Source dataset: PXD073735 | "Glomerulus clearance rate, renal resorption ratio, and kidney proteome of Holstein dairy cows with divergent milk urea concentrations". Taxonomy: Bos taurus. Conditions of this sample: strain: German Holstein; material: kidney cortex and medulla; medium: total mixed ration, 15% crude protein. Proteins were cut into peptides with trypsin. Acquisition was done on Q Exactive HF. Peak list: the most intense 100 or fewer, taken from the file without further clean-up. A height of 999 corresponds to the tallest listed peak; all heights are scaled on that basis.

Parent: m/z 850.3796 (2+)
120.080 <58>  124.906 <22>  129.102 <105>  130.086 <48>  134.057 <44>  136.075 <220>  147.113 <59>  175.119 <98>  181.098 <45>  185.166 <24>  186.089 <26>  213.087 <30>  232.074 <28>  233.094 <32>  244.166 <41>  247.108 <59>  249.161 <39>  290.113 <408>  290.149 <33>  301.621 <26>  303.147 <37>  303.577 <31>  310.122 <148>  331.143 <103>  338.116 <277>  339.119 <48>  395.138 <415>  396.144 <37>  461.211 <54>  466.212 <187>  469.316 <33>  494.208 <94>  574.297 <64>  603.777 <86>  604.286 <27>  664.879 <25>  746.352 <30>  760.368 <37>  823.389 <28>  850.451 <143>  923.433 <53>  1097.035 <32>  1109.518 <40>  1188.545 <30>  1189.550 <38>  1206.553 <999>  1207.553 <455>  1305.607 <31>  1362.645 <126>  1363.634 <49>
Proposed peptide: YC[Propionamide]GVPGEYWLGNDR
Conf.: confident, 99%
Mods: propionamide on C2
Formula: C76H106N20O23S
Calculated mass: 1698.7460 Da
Precursor error: -0.8 ppm
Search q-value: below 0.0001
From protein: Fibrinogen beta chain (FGB, P02676)
Order not fixed by the main ion series: Y1-C2, G6-E7, G11-N12
Marked peaks: 175.119 (y1), 290.149 (y2), 461.211 (y4), 574.297 (y5), 760.368 (y6), 923.433 (y7), 1109.518 (y9), 1206.553 (y10), 603.777 (y10++), 1305.607 (y11), 1362.645 (y12), 338.116 (b2), 395.138 (b3), 494.208 (b4), 1188.545 (y10-H2O), 310.122 (a2), 466.212 (a4), 232.074 (internal-C[Propionamide]G), 331.143 (internal-C[Propionamide]GV), 746.352 (internal-PGEYWL), 136.075 (imm. Y), 339.119 (b2 isotope), 396.144 (b3 isotope), 1189.550 (y10-H2O isotope), 1207.553 (y10 isotope)